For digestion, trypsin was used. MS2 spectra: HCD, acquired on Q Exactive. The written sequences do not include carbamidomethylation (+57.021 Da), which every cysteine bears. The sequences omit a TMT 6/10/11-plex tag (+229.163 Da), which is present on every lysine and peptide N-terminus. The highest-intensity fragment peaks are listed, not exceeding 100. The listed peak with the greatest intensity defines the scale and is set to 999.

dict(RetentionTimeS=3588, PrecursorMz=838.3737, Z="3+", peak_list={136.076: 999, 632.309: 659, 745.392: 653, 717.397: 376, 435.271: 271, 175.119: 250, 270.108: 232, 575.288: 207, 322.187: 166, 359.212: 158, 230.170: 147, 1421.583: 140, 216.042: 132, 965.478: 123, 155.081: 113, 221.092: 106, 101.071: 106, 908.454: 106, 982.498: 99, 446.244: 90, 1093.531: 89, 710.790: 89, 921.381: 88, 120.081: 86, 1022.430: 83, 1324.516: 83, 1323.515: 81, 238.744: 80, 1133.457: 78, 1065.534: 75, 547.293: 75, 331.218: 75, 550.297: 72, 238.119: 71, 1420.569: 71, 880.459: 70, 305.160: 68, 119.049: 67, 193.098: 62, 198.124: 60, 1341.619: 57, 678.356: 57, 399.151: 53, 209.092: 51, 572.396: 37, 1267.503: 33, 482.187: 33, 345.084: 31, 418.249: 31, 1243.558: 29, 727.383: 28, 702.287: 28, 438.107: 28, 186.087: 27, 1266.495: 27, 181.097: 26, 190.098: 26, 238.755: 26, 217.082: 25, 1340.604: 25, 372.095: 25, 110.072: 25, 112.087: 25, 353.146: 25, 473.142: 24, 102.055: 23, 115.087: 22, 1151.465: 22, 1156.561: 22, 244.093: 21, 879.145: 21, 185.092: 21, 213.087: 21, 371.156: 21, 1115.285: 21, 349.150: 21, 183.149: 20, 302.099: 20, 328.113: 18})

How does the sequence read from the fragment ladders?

Precursor m/z 838.3737 at 3+ works out to 2512.099 Da neutral mass.

y ladder from the C-terminus, baseline water + proton = 19.018:
y1 175.119: +156.101 = R
y2 322.187: +147.068 = F
y3 435.271: +113.084 = L/I
y4 550.297: +115.026 = D
y5 678.356: +128.059 = Q
y6 921.381: +243.025 = Y(+79.97)
y7 1022.430: +101.049 = T
y8 1151.465: +129.035 = E
y9 1266.495: +115.030 = D
y10 1323.515: +57.020 = G
y11 1420.569: +97.054 = P
Subtracting the last y ion from MH+: 1092.54 = an unread stretch

For the b series, read from the N-terminus and start from a proton (1.007):
b1 359.212: +358.205 = E with the terminal +229.16
b2 446.244: +87.032 = S
b3 575.288: +129.044 = E
b4 632.309: +57.021 = G
b5 745.392: +113.083 = L/I
b6 908.454: +163.062 = Y
b7 965.478: +57.024 = G
b8 1093.531: +128.053 = Q

The peptide comes out as ESEGLYGQPGDETY(ph)QDIFR, calculated mass 2512.100 Da. Telling L from I takes more than these masses.

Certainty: 0.99
Fragment matches: y1 175.119; y2 322.187; y3 435.271; y4 550.297; y5 678.356; y6 921.381; y7 1022.430; y8 1151.465; y9 1266.495; y10 1323.515; y11 1420.569; y11²⁺ 710.790; b1 359.212; b2 446.244; b3 575.288; b4 632.309; b5 745.392; b6 908.454; b7 965.478; b8 1093.531; y2-NH3 305.160; y8-H2O 1133.457; y11-NH3²⁺ 702.287; b5-H2O 727.383; a1 331.218; a2 418.249; a3 547.293; a5 717.397; a6 880.459; a8 1065.534; internal PG 155.081; internal GQ 186.087; internal YG-CO 193.098; internal SE 217.082; internal YG 221.092; internal QD 244.093; internal PGD 270.108; internal GDE 302.099; internal TY(ph) 345.084; internal YGQ 349.150; internal Y(ph)Q 372.095; internal PGDE 399.151; internal TY(ph)Q 473.142; imm. Q 101.071; imm. E 102.055; imm. R-NH3 112.087; imm. F 120.081; imm. Y 136.076; imm. Y(ph) 216.042; intact tag 230.170; y9 M+1 1267.503; y10 M+1 1324.516